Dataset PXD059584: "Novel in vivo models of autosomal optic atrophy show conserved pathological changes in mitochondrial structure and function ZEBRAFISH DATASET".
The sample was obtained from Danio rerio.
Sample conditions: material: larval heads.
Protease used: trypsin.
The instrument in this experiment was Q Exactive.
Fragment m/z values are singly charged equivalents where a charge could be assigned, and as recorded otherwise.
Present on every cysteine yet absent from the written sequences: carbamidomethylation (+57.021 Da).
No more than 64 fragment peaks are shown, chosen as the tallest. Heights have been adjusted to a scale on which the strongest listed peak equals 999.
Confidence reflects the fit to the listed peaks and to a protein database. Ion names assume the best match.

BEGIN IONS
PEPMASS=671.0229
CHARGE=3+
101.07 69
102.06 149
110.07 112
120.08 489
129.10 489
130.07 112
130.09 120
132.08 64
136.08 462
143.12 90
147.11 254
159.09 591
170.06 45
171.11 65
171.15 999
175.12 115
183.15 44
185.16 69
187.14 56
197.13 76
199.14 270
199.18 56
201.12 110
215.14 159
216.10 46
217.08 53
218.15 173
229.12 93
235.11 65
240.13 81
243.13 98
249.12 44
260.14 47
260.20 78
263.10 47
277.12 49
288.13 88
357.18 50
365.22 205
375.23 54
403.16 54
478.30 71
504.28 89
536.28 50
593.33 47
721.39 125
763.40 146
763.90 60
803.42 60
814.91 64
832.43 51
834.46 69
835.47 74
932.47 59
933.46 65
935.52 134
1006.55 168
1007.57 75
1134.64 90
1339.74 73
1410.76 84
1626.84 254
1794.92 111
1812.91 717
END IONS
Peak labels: 101.07 = imm(Q), 102.06 = imm(E), 120.08 = imm(F), 129.10 = y1-H2O, 130.09 = y1-NH3, 147.11 = y1, 159.09 = imm(W), 171.15 = a2, 187.14 = internal-TI-CO, 197.13 = internal-TI-H2O, 199.14 = b2, 201.12 = y2-NH3, 215.14 = internal-TI, 217.08 = internal-TD, 218.15 = y2, 229.12 = internal-DI, 235.11 = internal-DF-CO, 249.12 = internal-FE-CO, 260.14 = internal-WT-CO, 263.10 = internal-DF, 277.12 = internal-FE, 288.13 = internal-WT, 357.18 = internal-IQD, 365.22 = y3, 403.16 = internal-WTD, 478.30 = y4, 593.33 = y5, 721.39 = y6, 763.40 = y13++, 814.91 = b14-H2O++, 834.46 = y7, 835.47 = y7 M+1, 935.52 = y8, 1006.55 = y9, 1134.64 = y10, 1410.76 = y12, 1626.84 = y14, 1794.92 = y15-H2O, 1812.91 = y15
Leading candidate: VVWTDFEKATIQDIFAK (near certain)
Mods: none; Formula: C95H143N21O27; Calculated mass: 2010.0462 Da; Precursor error: +0.3 ppm; Share of listed intensity explained: 76%; Cleavages seen: 14 of 16; Protein match: Embryonic 1 beta-globin (hbbe1.3, O93548); Protein positions: 2-18; Taxon: Danio rerio; Neutral mass: 2010.047 Da; Order not fixed by the main ion series: F6-E7